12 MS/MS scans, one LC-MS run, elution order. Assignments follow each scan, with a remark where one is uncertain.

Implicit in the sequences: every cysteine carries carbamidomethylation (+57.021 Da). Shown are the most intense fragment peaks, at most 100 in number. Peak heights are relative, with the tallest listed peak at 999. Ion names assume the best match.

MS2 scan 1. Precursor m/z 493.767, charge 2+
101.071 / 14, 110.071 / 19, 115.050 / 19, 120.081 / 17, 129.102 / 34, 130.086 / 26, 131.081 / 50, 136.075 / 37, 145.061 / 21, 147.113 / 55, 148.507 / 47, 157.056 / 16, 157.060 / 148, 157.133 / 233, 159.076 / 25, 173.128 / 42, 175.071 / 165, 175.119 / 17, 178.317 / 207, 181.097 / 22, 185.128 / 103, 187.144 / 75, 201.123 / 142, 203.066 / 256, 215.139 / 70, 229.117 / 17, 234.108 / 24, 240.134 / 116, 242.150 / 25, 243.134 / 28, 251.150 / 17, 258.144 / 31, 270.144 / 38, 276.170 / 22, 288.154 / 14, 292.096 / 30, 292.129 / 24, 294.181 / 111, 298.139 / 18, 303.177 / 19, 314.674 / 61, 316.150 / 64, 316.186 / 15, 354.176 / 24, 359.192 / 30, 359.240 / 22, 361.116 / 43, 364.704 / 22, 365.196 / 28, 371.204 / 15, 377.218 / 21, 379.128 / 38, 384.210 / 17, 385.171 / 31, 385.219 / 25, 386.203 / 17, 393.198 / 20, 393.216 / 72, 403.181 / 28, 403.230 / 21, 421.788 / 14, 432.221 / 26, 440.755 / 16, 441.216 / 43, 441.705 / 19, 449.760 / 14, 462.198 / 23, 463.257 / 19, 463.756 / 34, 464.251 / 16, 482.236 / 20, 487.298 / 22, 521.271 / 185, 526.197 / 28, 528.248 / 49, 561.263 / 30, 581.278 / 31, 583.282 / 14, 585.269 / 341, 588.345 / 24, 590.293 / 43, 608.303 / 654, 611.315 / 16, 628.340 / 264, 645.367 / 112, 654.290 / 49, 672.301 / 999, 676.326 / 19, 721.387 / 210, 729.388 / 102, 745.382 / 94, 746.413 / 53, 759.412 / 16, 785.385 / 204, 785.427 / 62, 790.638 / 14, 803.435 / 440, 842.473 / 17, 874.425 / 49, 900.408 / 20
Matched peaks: 147.113: y1 | 403.230: y3 | 628.340: y5 | 314.674: y5++ | 729.388: y6 | 365.196: y6++ | 842.473: y7 | 145.061: b1 | 258.144: b2 | 359.192: b3 | 129.102: y1-H2O | 130.086: y1-NH3 | 385.219: y3-H2O | 386.203: y3-NH3 | 611.315: y5-NH3 | 240.134: b2-H2O | 101.071: immonium Q
Shortlist:
1) (+43.01)-TLTPQQQK	0.40

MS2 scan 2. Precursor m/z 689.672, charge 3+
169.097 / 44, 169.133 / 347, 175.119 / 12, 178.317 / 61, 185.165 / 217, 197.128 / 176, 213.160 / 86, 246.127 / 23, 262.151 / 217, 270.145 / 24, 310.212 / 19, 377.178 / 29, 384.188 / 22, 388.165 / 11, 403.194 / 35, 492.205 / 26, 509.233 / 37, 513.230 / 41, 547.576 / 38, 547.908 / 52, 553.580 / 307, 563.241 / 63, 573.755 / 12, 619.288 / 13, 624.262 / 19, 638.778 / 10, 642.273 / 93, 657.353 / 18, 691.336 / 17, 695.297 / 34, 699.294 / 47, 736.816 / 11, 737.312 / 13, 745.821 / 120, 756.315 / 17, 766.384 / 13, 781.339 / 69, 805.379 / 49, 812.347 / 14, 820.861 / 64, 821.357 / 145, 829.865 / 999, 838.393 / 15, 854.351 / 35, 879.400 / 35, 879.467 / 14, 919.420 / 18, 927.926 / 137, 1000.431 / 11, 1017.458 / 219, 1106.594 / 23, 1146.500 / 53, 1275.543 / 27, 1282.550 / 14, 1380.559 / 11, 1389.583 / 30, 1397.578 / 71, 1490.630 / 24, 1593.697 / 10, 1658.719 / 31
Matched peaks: no ion series assigned
Shortlist: no reliable match

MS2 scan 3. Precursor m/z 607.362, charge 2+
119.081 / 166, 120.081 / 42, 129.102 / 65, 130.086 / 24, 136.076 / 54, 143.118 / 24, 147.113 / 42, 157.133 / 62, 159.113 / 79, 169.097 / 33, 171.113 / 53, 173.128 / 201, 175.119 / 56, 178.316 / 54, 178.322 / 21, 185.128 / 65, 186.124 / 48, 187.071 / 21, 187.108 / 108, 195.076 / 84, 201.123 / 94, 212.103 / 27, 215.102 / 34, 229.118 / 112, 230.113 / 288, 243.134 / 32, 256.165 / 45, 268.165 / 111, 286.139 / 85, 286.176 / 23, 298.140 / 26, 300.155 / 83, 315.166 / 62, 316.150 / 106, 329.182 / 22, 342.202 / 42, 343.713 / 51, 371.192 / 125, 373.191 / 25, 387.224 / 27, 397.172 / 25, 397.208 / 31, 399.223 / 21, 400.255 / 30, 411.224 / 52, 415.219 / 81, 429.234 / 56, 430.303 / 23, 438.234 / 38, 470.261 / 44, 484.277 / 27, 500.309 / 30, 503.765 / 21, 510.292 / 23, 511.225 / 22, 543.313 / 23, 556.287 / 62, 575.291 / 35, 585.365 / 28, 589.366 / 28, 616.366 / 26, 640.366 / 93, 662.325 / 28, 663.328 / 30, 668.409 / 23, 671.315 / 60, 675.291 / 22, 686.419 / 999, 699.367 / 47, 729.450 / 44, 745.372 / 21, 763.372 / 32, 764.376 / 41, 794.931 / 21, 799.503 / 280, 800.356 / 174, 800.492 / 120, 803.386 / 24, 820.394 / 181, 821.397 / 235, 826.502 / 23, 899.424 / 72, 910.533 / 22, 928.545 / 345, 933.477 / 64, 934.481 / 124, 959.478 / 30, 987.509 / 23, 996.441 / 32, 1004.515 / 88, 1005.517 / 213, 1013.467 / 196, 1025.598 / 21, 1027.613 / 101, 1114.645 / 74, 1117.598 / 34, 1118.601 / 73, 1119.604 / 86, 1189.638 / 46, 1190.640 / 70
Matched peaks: 175.119: y1 | 589.366: y5 | 686.419: y6 | 343.713: y6++ | 799.503: y7 | 400.255: y7++ | 928.545: y8 | 1027.613: y9 | 1114.645: y10 | 187.108: b2 | 286.176: b3 | 415.219: b4 | 668.409: y6-H2O | 910.533: y8-H2O | 169.097: b2-H2O | 268.165: b3-H2O | 397.208: b4-H2O | 510.292: b5-H2O | 159.113: a2 | 387.224: a4 | 298.140: int SVE-H2O | 300.155: int PTT | 316.150: int SVE | 342.202: int VEL | 429.234: int SVEL
Shortlist:
1) VSVELPTTIVR	0.99

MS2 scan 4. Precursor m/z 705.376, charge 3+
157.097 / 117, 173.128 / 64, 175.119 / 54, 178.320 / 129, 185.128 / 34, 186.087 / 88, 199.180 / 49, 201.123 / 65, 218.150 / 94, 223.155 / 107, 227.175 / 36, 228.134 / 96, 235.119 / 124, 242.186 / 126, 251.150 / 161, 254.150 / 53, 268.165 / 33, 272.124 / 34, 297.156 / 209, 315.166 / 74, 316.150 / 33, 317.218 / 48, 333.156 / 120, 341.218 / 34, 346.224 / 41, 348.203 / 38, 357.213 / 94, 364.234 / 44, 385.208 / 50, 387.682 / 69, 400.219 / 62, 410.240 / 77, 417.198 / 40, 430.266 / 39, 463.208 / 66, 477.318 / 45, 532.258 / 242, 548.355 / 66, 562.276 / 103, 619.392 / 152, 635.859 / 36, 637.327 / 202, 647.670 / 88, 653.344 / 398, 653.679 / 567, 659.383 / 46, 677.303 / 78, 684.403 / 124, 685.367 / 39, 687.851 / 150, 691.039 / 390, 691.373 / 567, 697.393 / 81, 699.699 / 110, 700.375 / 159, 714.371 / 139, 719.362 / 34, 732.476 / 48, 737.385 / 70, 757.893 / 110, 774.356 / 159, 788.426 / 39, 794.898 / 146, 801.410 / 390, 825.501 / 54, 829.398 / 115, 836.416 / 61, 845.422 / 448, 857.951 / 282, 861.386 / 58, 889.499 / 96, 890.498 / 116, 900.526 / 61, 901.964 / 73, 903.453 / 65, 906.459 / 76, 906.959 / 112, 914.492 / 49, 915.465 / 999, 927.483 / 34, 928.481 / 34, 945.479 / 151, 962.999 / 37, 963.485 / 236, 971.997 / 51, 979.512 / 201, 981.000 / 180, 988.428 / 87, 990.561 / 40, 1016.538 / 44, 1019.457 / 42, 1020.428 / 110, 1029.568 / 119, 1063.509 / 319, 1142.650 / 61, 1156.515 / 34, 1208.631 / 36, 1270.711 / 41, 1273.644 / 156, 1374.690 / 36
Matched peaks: 218.150: y2 | 317.218: y3 | 659.383: y6 | 900.526: y8 | 1029.568: y9 | 1142.650: y10 | 1270.711: y11 | 635.859: y11++ | 700.375: y12++ | 757.893: y13++ | 801.410: y14++ | 857.951: y15++ | 915.465: y16++ | 979.512: y17++ | 653.344: y17+++ | 157.097: b1 | 400.219: b3 | 201.123: y2-NH3 | 691.373: y12-H2O++ | 906.459: y16-H2O++ | 906.959: y16-NH3++ | 268.165: b2-NH3 | 719.362: b12-H2O++ | 699.699: precursor-NH3+++ | 316.150: int DLS | 357.213: int KDL | 653.679: y17+++ iso1
Shortlist:
1) (+43.01)-IKDLSDEQIEQLRGEVAK	0.85

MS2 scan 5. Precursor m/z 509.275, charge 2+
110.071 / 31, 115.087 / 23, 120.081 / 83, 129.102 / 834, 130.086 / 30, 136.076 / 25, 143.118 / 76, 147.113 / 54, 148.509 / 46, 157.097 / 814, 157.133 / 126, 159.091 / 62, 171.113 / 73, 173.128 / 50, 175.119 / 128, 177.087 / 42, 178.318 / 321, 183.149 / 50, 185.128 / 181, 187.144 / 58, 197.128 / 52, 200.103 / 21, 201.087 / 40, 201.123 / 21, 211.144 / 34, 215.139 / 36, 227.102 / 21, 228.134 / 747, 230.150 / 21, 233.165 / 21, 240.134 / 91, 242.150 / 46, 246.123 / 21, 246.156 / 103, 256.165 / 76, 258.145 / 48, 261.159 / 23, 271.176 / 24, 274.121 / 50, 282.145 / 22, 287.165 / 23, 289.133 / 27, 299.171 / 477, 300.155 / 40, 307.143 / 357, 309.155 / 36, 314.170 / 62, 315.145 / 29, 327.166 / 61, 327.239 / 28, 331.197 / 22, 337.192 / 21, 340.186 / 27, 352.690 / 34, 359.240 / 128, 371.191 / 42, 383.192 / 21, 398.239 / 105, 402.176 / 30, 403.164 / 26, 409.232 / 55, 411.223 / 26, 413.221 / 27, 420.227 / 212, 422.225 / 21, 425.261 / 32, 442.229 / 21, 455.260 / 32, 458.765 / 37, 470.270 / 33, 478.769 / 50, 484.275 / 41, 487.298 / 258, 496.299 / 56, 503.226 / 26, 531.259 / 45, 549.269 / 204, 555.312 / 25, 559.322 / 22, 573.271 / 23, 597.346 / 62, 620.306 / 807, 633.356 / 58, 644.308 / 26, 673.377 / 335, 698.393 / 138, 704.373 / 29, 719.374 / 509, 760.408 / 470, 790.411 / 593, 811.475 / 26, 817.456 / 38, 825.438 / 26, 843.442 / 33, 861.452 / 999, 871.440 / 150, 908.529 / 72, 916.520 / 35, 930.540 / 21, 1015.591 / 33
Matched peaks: 147.113: y1 | 307.143: y2 | 420.227: y3 | 549.269: y4 | 620.306: y5 | 719.374: y6 | 790.411: y7 | 861.452: y8 | 157.097: b1 | 228.134: b2 | 299.171: b3 | 398.239: b4 | 871.440: b8 | 130.086: y1-NH3 | 289.133: y2-H2O | 531.259: y4-H2O | 843.442: y8-H2O | 422.225: y8-H2O++ | 129.102: a1 | 271.176: a3 | 143.118: int AV-CO | 171.113: int AV | 201.087: int AE | 242.150: int AAV | 274.121: int LC | 282.145: int VAE-H2O | 300.155: int VAE | 314.170: int AEL | 371.191: int AVAE | 403.164: int ELC
Shortlist:
1) (+43.01)-LAAVAELCK	0.90

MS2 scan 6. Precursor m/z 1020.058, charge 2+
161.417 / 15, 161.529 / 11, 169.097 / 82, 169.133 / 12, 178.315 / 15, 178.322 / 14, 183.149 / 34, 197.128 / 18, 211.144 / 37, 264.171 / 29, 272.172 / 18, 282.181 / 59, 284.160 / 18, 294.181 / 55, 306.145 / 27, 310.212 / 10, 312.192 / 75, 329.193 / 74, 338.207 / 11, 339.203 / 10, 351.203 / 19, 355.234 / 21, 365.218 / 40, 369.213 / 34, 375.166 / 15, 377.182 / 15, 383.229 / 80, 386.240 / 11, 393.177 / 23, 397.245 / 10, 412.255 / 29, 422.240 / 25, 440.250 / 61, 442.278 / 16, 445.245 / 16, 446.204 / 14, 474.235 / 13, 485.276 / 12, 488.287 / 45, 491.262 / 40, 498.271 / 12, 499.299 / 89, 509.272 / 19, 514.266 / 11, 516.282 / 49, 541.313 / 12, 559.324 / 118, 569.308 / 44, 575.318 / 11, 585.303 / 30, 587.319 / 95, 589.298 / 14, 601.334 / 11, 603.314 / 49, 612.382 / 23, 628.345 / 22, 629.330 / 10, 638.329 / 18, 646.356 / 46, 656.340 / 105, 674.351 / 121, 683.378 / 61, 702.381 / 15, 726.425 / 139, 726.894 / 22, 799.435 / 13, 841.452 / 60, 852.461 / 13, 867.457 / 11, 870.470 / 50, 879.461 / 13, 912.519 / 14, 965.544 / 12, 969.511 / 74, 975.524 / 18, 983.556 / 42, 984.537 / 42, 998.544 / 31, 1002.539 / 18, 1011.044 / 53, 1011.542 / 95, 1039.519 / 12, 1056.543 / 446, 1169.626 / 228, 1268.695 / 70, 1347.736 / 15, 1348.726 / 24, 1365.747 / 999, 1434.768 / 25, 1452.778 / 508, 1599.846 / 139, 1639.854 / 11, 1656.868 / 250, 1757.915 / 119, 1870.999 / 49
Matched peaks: 272.172: y2 | 329.193: y3 | 442.278: y4 | 499.299: y5 | 612.382: y6 | 726.425: y7 | 841.452: y8 | 969.511: y9 | 1056.543: y10 | 1169.626: y11 | 1268.695: y12 | 1365.747: y13 | 683.378: y13++ | 1452.778: y14 | 726.894: y14++ | 1599.846: y15 | 1656.868: y16 | 1757.915: y17 | 879.461: y17++ | 1870.999: y18 | 984.537: y19++ | 169.097: b2 | 282.181: b3 | 383.229: b4 | 440.250: b5 | 587.319: b6 | 674.351: b7 | 870.470: b9 | 983.556: b10 | 1039.519: y10-NH3 | 1347.736: y13-H2O | 1348.726: y13-NH3 | 1434.768: y14-H2O | 1639.854: y16-NH3 | 975.524: y19-H2O++ | 264.171: b3-H2O | 365.218: b4-H2O | 422.240: b5-H2O | 569.308: b6-H2O | 656.340: b7-H2O | 852.461: b9-H2O | 965.544: b10-H2O | 355.234: a4 | 412.255: a5 | 559.324: a6 | 646.356: a7 | 1011.044: precursor-H2O++ | 1011.542: precursor-NH3++ | 169.133: int PV-CO | 183.149: int PL-CO | 197.128: int PV | 211.144: int PL | 284.160: int SPV | 294.181: int PLT-H2O | 306.145: int TGF | 310.212: int PVI | 312.192: int PLT | 369.213: int PLTG | 393.177: int TGFS | 397.245: int SPVI | 516.282: int PLTGF | 603.314: int PLTGFS
Shortlist:
1) APLTGFSPVISQDNIGLGPR	0.90

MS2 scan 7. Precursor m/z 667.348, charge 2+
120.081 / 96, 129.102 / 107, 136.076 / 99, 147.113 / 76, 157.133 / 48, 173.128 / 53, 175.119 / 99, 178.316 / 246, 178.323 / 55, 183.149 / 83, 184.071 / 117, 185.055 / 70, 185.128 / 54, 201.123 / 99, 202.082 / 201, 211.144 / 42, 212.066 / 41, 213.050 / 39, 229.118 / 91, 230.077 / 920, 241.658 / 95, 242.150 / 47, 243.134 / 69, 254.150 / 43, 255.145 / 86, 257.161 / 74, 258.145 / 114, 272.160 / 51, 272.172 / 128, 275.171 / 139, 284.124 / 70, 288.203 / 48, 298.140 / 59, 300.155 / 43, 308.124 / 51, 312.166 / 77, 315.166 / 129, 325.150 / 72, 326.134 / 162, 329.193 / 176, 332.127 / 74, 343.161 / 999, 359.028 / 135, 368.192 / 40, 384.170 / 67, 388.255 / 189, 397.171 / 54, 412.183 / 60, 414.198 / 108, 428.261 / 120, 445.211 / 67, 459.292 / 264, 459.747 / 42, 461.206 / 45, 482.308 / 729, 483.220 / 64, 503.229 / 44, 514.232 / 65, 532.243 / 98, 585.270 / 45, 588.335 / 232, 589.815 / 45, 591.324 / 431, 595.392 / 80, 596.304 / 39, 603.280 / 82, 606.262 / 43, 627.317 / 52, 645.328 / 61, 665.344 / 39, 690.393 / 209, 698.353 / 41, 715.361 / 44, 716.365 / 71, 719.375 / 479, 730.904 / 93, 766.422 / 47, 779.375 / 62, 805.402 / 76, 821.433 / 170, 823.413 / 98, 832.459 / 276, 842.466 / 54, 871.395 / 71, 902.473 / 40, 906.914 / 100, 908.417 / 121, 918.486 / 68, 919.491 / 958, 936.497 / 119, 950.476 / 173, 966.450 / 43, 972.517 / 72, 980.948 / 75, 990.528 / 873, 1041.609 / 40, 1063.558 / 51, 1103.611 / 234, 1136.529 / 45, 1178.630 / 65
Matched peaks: 147.113: y1 | 275.171: y2 | 388.255: y3 | 459.292: y4 | 588.335: y5 | 719.375: y6 | 832.459: y7 | 919.491: y8 | 990.528: y9 | 1103.611: y10 | 230.077: b2 | 343.161: b3 | 414.198: b4 | 129.102: y1-H2O | 257.161: y2-H2O | 258.145: y2-NH3 | 972.517: y9-H2O | 212.066: b2-H2O | 213.050: b2-NH3 | 325.150: b3-H2O | 326.134: b3-NH3 | 397.171: b4-NH3 | 483.220: b5-H2O | 596.304: b6-H2O | 202.082: a2 | 315.166: a3 | 157.133: int LA-CO | 173.128: int SL-CO | 185.128: int LA | 201.123: int SL | 229.118: int DL | 242.150: int LQ | 254.150: int LAS-H2O | 272.160: int LAS | 300.155: int DLA | 332.127: int MEA | 445.211: int LMEA | 461.206: int SLME
Shortlist:
1) NDLASLMEALQK isolated at M+1	0.99

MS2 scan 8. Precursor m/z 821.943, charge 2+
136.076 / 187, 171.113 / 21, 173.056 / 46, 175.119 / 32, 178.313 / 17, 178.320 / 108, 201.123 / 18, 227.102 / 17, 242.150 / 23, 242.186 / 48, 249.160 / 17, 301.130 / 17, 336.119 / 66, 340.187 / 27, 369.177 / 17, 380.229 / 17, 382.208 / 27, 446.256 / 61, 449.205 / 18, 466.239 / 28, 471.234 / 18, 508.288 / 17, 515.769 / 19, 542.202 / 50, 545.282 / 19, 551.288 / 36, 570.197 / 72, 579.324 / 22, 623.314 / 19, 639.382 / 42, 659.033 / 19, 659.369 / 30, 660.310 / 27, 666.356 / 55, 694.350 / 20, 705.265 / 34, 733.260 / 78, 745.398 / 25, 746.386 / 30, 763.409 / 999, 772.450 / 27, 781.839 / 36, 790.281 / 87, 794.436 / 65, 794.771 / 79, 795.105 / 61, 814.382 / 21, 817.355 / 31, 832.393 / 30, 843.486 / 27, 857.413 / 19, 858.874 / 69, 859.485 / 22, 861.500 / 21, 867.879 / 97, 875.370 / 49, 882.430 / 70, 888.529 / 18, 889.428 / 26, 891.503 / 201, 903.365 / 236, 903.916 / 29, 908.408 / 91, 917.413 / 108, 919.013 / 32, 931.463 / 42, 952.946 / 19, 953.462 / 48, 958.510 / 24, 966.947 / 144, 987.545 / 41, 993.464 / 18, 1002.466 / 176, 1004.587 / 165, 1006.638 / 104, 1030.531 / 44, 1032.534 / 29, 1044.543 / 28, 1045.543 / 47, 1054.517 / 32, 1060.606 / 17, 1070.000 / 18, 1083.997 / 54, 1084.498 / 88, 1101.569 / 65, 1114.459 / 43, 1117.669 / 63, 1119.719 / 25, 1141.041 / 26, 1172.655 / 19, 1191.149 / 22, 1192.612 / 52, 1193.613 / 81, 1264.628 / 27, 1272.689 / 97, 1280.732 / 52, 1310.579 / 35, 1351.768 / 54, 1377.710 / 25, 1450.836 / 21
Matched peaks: 175.119: y1 | 888.529: y7 | 1060.606: y9 | 1272.689: y11 | 171.113: b2 | 242.150: b3 | 1054.517: b10 | 579.324: y10-H2O++
Shortlist:
1) LGAEPDATWLTLISR	0.45

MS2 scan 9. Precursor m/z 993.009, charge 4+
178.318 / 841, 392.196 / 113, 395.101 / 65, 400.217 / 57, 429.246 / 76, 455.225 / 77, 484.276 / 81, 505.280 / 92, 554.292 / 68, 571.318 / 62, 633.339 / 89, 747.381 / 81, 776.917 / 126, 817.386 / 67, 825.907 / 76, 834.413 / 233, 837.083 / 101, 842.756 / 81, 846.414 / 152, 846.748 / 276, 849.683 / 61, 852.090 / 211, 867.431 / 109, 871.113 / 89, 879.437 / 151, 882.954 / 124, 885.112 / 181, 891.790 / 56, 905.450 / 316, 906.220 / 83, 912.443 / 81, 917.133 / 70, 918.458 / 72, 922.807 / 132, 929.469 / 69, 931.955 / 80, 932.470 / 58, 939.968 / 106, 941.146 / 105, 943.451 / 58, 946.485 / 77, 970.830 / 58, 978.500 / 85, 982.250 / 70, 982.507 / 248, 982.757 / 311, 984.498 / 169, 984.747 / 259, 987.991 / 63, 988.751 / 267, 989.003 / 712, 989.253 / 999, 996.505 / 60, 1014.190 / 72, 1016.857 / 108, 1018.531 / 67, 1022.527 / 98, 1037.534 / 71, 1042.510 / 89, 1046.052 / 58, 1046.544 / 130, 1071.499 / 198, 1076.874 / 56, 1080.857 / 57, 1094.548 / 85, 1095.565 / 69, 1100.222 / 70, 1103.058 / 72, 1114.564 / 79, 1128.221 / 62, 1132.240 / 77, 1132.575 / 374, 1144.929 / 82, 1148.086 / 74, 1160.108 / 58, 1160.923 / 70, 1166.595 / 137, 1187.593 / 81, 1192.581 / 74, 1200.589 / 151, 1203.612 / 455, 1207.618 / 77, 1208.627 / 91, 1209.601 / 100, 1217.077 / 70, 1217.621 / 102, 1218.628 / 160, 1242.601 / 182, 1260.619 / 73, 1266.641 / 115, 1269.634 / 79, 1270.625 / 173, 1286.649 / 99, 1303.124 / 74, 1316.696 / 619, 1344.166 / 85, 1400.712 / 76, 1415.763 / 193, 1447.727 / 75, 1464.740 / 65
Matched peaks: 392.196: y3 | 505.280: y4 | 633.339: y6 | 747.381: y7 | 834.413: y8 | 905.450: y9 | 1018.531: y10 | 1132.575: y11 | 1203.612: y12 | 1316.696: y13 | 1415.763: y14 | 776.917: y15++ | 882.954: y17++ | 1160.108: y22++ | 1217.621: y23++ | 1014.190: y28+++ | 1166.595: y33+++ | 1218.628: y35+++ | 1266.641: y37+++ | 571.318: b6 | 929.469: b10 | 825.907: b16++ | 939.968: b18++ | 996.505: b19++ | 1103.058: b21++ | 852.090: b24+++ | 885.112: b25+++ | 922.807: b26+++ | 946.485: b27+++ | 984.498: b28+++ | 817.386: y8-NH3 | 1114.564: y11-H2O | 1208.627: y23-H2O++ | 455.225: b5-NH3 | 554.292: b6-NH3 | 912.443: b10-NH3 | 987.991: b19-NH3++ | 1037.534: b20-NH3++ | 1094.548: b21-NH3++ | 1200.589: b23-NH3++ | 988.751: precursor-NH3++++ | 989.003: precursor-NH3++++ iso1 | 989.253: precursor-NH3++++ iso2
Shortlist:
1) (+43.01)-KGSGVVTAADIQLDHDVEIVNPDHVIANLASNGALNMK	0.50

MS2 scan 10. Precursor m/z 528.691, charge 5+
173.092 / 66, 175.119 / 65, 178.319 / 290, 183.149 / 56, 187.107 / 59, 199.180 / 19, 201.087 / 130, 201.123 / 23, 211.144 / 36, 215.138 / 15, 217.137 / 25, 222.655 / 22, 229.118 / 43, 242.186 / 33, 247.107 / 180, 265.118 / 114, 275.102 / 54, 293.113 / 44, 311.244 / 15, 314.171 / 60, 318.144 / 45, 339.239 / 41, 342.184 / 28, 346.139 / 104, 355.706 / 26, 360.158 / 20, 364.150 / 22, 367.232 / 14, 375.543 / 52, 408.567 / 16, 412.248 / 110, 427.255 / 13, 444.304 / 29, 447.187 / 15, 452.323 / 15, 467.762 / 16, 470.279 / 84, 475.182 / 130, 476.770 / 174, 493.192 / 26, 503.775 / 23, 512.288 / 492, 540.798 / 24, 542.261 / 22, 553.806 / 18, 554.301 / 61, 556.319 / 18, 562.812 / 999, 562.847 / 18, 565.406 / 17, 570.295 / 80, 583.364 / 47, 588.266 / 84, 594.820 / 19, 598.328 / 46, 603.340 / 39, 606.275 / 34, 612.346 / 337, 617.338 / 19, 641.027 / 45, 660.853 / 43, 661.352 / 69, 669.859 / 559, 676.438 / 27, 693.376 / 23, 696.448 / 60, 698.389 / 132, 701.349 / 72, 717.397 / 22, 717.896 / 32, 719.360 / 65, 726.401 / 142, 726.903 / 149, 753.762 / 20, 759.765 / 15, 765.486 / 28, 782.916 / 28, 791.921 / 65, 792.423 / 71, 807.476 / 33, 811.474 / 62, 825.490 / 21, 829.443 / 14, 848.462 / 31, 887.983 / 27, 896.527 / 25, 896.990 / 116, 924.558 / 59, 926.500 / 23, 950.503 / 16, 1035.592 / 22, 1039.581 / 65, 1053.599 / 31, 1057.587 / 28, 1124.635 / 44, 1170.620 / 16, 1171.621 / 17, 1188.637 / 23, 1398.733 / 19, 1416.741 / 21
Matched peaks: no ion series assigned
Shortlist: none found

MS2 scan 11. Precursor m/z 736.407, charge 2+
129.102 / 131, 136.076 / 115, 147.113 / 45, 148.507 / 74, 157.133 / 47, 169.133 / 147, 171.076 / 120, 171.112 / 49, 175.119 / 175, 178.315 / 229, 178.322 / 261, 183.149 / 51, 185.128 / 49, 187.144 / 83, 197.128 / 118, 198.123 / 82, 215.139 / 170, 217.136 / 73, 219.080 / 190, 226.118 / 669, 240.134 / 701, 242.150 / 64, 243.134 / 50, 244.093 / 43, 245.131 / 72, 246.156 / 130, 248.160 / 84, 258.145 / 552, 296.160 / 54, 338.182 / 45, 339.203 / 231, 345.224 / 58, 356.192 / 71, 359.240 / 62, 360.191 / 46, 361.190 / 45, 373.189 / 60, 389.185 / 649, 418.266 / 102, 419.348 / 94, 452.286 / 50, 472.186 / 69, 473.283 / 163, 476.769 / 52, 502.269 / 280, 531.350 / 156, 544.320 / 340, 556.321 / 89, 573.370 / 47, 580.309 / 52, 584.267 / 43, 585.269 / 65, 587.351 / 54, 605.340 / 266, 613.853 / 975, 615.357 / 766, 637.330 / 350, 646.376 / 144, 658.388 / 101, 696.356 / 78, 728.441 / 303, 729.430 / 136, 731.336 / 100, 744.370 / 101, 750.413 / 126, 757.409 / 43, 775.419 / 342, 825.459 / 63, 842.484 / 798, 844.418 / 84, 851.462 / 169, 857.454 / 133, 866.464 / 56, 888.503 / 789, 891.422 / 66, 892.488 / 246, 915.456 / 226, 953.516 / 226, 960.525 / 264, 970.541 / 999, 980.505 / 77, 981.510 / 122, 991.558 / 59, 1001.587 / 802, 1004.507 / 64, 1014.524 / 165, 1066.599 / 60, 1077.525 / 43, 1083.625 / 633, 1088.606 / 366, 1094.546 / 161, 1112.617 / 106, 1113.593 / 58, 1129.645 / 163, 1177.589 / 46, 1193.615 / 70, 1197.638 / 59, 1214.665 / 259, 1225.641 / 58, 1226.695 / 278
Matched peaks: 175.119: y1 | 246.156: y2 | 359.240: y3 | 473.283: y4 | 544.320: y5 | 615.357: y6 | 728.441: y7 | 842.484: y8 | 970.541: y9 | 1083.625: y10 | 1214.665: y11 | 258.145: b2 | 389.185: b3 | 502.269: b4 | 744.370: b6 | 857.454: b7 | 825.459: y8-NH3 | 953.516: y9-NH3 | 1066.599: y10-NH3 | 1197.638: y11-NH3 | 240.134: b2-H2O | 981.510: b9-H2O | 361.190: a3 | 157.133: int IA-CO | 185.128: int IA | 217.136: int IM-CO | 242.150: int LQ | 245.131: int IM | 356.192: int LQN | 373.189: int MLQ
Shortlist:
1) (+43.01)-TIMLQNIAANIAR	0.85

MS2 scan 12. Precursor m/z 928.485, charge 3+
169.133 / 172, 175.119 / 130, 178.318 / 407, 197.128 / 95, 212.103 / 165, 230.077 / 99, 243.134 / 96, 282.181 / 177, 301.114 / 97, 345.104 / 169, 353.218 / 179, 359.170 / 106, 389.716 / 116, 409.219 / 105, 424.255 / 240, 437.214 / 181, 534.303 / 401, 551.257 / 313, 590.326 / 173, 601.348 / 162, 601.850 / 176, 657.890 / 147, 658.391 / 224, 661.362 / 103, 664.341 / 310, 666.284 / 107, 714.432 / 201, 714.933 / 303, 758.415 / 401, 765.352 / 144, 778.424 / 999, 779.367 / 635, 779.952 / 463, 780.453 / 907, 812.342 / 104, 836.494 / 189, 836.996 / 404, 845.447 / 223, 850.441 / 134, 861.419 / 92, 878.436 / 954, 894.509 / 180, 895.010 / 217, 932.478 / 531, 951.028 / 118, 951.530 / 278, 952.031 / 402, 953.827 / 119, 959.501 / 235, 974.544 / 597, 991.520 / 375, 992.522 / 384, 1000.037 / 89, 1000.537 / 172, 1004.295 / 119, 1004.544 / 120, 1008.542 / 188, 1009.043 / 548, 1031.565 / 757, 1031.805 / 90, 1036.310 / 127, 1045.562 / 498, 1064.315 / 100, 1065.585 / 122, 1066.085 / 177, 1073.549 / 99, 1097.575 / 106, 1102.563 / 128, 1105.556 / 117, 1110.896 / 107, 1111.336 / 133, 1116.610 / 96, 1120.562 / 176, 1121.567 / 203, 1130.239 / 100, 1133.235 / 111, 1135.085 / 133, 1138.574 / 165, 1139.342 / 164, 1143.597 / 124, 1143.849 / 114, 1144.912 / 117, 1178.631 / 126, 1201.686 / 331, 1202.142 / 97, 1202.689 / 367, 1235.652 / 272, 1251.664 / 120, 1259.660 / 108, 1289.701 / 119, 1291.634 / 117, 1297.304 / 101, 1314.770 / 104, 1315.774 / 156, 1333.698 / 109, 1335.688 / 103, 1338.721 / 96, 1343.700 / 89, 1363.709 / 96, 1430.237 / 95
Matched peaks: 175.119: y1 | 534.303: y4 | 778.424: y6 | 389.716: y6++ | 974.544: y8 | 1031.565: y9 | 1178.631: y10 | 1235.652: y11 | 1363.709: y12 | 353.218: b4 | 424.255: b5 | 1120.562: b12 | 664.341: y5-NH3 | 282.181: int APL | 359.170: int GFGP | 1121.567: b12 iso1
Shortlist:
1) AAPLAPNALGEDDLAQGFGPVPFPVYR isolated at M+1	0.90

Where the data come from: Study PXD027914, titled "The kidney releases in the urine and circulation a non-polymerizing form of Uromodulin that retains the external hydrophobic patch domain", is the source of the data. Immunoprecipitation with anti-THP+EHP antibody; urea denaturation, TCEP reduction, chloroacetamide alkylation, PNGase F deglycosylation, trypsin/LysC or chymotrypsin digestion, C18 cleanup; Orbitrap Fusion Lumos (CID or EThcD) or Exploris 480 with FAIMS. Sample conditions: organism: Homo sapiens; method: Orbitrap Fusion Lumos, trypsin digest, EThcD. Digestion: trypsin. The experiment used HCD for fragmentation.